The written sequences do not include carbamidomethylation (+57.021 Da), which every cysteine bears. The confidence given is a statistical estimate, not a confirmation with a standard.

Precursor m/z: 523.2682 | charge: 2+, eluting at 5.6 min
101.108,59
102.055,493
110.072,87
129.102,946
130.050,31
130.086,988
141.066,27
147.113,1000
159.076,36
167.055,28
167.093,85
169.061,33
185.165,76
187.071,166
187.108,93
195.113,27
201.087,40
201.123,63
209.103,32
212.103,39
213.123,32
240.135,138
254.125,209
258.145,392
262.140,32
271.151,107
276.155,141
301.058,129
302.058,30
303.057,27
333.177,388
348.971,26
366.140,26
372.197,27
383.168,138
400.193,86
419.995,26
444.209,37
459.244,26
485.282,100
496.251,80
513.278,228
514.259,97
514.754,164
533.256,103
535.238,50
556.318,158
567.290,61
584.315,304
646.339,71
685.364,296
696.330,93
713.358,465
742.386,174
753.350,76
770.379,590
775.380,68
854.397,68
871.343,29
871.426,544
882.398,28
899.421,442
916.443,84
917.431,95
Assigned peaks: 147.11 = y(1); 276.16 = y(2); 333.18 = y(3); 533.26 = y(5); 646.34 = y(6); 775.38 = y(7); 271.15 = b(2); 400.19 = b(3); 513.28 = b(4); 584.32 = b(5); 713.36 = b(6); 770.38 = b(7); 899.42 = b(8); 129.10 = y(1)-H2O; 130.09 = y(1)-NH3; 258.15 = y(2)-H2O; 444.21 = y(4)-H2O; 254.13 = b(2)-NH3; 383.17 = b(3)-NH3; 496.25 = b(4)-NH3; 567.29 = b(5)-NH3; 696.33 = b(6)-NH3; 753.35 = b(7)-NH3; 882.40 = b(8)-NH3; 372.20 = a(3); 485.28 = a(4); 556.32 = a(5); 685.36 = a(6); 742.39 = a(7); 871.43 = a(8); 514.26 = precursor-H2O++; 514.75 = precursor-NH3++; 159.08 = internal EG-CO; 169.06 = internal EG-H2O; 187.07 = internal EG; 201.09 = internal AE; 101.11 = K immonium; 102.06 = E immonium
Possible identities: {"NRELAEGEK": 0.99}
Mods: none
Chemical formula: C42H72N14O17
Matched intensity: 87%
Organism: Mus musculus

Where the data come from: The origin of the sample is Mus musculus. The sample: treatment: germ-free. Digested with trypsin. Ion dissociation was performed by HCD.